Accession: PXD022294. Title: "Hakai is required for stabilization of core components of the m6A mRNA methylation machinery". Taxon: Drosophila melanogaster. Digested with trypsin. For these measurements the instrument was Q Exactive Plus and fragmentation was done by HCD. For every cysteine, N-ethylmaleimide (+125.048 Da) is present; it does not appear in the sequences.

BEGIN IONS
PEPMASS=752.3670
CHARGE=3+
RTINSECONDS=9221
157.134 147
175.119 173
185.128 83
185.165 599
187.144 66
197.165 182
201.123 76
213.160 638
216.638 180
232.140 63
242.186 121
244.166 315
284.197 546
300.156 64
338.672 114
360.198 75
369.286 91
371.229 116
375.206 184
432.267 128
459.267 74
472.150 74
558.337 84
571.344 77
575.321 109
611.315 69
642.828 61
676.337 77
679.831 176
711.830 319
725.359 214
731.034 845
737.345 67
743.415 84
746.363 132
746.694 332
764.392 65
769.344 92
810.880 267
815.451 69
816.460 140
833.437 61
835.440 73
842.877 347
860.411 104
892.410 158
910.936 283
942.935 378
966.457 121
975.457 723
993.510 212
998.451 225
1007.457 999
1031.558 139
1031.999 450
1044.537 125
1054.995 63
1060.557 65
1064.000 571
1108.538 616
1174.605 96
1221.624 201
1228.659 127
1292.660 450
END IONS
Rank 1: KIETVFDIM[Oxidation]ELEDEDRTR
ID confidence: very high
Chemical formula: C95H155N25O36S; Monoisotopic mass: 2254.0787 Da; Mass error: +0.2 ppm; Backbone bonds with an ion: 10 of 17; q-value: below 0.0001; Protein: U5 small nuclear ribonucleoprotein 200 kDa helicase (Brr2, Q9VUV9); Protein positions: 1982-1999; Order not fixed by the main ion series: I8-D13, E14-D15, R16-T17
Fragment annotation: 175.12 (y1) | 216.64 (y3^2) | 242.19 (b2) | 338.67 (y5^2) | 371.23 (b3) | 432.27 (y3) | 571.34 (b5) | 676.34 (y5) | 679.83 (y11-CH4SO^2) | 711.83 (y11^2) | 731.03 (p-CH4SO^3) | 737.35 (y12-CH4SO^2) | 746.36 (p-H2O^3) | 746.69 (p-NH3^3) | 769.34 (y12^2) | 810.88 (y13-CH4SO^2) | 833.44 (b7) | 842.88 (y13^2) | 860.41 (y14-CH4SO^2) | 892.41 (y14^2) | 910.94 (y15-CH4SO^2) | 942.94 (y15^2) | 975.46 (y16-CH4SO^2) | 998.45 (y16-H2O^2) | 1007.46 (y16^2) | 1032.00 (y17-CH4SO^2) | 1055.00 (y17-H2O^2) | 1064.00 (y17^2)
Likely co-fragmented peptide: VTQNGWAWVVQGR (2+, m/z 750.89): 201.12 (b2) | 232.14 (y2) | 360.20 (y3) | 459.27 (y4) | 558.34 (y5) | 815.45 (y7)